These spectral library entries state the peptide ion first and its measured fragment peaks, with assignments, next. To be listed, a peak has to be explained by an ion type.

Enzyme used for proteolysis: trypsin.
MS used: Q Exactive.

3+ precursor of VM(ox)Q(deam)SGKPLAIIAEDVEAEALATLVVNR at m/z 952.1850
175.118=178 (y1)
185.127=105 (internal LA)
201.086=156 (internal AE)
247.110=119 (b2)
289.161=172 (y2)
388.228=182 (y3)
487.297=514 (y4)
521.780=144 (b10 2+)
600.380=139 (y5)
701.427=537 (y6)
735.874=191 (b14 2+)
772.466=1000 (y7)
885.547=591 (y8)
929.467=136 (b9)
956.587=646 (y9)
1042.555=480 (b10)
1085.630=578 (y10)
1156.663=491 (y11)
1285.704=553 (y12)
Probability correct: 0.85